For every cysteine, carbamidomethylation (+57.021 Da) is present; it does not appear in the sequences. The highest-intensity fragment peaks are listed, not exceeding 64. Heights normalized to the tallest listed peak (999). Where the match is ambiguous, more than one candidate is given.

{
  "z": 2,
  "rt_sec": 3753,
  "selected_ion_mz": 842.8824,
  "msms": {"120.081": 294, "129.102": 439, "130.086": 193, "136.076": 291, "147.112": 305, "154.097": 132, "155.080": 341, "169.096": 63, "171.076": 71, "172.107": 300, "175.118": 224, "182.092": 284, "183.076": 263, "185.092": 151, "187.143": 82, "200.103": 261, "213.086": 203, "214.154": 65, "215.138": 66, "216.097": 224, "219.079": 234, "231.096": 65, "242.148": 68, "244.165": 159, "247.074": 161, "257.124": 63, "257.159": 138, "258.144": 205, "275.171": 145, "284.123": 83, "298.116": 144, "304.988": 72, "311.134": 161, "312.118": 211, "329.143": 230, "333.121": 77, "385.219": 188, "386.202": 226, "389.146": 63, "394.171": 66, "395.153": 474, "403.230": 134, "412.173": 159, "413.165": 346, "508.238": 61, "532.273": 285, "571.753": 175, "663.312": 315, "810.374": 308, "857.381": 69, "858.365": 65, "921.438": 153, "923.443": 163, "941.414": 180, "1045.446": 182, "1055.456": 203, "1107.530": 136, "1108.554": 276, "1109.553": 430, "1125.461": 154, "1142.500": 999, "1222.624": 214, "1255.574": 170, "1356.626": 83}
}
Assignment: QAETLSNMFMEQQK (prob. 99%)
Modifications: none
Theoretical neutral mass: 1683.7596 Da
Intensity explained: 62%
Cleavages seen: 12 of 13
Stretches of unproven order: Q1-A2
Peak assignments: 147.112 -> y1, 275.171 -> y2, 403.230 -> y3, 532.273 -> y4, 663.312 -> y5, 810.374 -> y6, 941.414 -> y7, 1055.456 -> y8, 1142.500 -> y9, 571.753 -> y9^2+, 1255.574 -> y10, 1356.626 -> y11, 200.103 -> b2, 329.143 -> b3, 129.102 -> y1-18, 130.086 -> y1-17, 257.159 -> y2-18, 258.144 -> y2-17, 385.219 -> y3-18, 386.202 -> y3-17, 1125.461 -> y9-17, 182.092 -> b2-18, 183.076 -> b2-17, 311.134 -> b3-18, 312.118 -> b3-17, 413.165 -> b4-17, 857.381 -> b8-18, 858.365 -> b8-17, 172.107 -> a2, 187.143 -> internal TL-28, 213.086 -> internal ET-18, 215.138 -> internal TL, 231.096 -> internal ET, 257.124 -> internal QQ, 333.121 -> internal SNM, 389.146 -> internal MEQ, 120.081 -> imm F

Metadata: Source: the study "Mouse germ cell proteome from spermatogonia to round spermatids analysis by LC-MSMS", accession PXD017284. Species: Mus musculus. Sample details: material: male germ cells; fraction: fraction 2. Peptides were produced with trypsin as the protease. Instrument used: Q Exactive HF. Fragmentation used: HCD.